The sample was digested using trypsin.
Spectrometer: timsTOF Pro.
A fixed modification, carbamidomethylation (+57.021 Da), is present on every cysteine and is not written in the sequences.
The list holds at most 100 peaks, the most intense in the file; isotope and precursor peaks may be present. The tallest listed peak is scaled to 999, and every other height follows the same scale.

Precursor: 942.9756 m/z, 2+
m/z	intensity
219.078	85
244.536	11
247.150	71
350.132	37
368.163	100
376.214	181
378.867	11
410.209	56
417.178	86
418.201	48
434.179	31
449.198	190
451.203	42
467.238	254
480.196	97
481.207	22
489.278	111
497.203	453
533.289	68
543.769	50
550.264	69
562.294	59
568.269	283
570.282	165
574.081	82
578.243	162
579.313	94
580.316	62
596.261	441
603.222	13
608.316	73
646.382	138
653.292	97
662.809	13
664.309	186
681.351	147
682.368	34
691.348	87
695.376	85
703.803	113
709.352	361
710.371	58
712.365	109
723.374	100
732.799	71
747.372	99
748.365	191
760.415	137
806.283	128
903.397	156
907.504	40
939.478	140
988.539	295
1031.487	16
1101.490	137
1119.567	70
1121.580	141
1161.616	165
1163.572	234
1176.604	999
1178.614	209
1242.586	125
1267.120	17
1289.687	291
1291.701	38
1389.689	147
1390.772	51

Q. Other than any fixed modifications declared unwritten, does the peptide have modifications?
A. No reportable modification.

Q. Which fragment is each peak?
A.
533.289 y5
646.382 y6 +I
988.539 y9 +DNL
1119.567 y10 +M
1176.604 y11 +G
1289.687 y12 +I
350.132 b3 +EGY
497.203 b4 +F
596.261 b5 +V
709.352 b6 +I
691.348 b6-18
748.365 b7-18
410.209 internal YFV
417.178 internal IGMD

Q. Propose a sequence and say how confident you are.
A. EGYFVIGMDNLITGDLK
P(correct): 98%

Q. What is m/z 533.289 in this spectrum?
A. The identity of the m/z 533.289 peak is y5: the last 5 residues (TGDLK), charge 1+.